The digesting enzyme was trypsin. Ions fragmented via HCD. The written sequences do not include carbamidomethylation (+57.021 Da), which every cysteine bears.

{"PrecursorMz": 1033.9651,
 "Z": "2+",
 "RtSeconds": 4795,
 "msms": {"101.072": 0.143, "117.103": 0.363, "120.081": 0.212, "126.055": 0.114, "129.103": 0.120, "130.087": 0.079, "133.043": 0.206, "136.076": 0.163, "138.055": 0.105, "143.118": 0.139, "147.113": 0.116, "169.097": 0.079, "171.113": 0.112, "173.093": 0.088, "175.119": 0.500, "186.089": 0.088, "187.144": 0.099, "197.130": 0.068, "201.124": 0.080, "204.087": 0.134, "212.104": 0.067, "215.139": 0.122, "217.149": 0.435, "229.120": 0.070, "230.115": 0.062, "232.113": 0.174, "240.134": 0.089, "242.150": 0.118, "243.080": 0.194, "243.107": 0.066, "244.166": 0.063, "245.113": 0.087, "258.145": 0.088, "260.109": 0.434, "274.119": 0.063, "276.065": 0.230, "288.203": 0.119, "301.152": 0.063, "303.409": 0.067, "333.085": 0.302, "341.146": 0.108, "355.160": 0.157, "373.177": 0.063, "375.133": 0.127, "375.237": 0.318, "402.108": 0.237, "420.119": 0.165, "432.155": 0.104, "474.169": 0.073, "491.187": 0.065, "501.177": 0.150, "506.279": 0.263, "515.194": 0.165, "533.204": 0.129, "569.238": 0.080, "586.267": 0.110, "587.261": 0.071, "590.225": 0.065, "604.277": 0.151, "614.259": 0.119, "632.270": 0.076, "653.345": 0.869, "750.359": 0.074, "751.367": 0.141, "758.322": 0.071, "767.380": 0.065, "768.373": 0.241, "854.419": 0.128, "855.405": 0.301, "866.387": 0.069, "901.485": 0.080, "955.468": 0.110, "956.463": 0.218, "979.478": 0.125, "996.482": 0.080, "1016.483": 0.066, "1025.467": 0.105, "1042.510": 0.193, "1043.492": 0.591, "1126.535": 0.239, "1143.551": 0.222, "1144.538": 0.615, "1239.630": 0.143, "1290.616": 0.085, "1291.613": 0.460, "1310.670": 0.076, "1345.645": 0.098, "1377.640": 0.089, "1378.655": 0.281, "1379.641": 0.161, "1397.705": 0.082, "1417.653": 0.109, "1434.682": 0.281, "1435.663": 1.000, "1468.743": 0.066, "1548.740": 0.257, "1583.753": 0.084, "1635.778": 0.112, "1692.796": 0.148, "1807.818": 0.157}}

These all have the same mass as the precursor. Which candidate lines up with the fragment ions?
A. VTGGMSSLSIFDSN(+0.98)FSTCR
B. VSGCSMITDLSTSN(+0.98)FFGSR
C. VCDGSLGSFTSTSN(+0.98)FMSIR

Choice C, VCDGSLGSFTSTSN(+0.98)FMSIR. Looking at matched b and y ions, we get 3 for A, 2 for B and 21 for C.

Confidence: 98%
Annotation: 175.119 (y1), 288.203 (y2), 375.237 (y3), 506.279 (y4), 653.345 (y5), 768.373 (y6), 855.405 (y7), 956.463 (y8), 1043.492 (y9), 1144.538 (y10), 1291.613 (y11), 1378.655 (y12), 1435.663 (y13), 1548.740 (y14), 1635.778 (y15), 1692.796 (y16), 1807.818 (y17), 260.109 (b2), 375.133 (b3), 432.155 (b4), 632.270 (b6), 750.359 (y6-18), 1126.535 (y10-18), 1417.653 (y13-18), 501.177 (b5-18), 614.259 (b6-18), 758.322 (b8-18), 232.113 (a2), 604.277 (a6), 1025.467 (precursor-17^2), 143.118 (internal LG-28), 171.113 (internal LG), 201.124 (internal SL), 240.134 (internal GSL-18), 258.145 (internal GSL), 276.065 (internal CD), 333.085 (internal CDG), 420.119 (internal CDGS), 120.081 (F immonium), 133.043 (C(cam) immonium)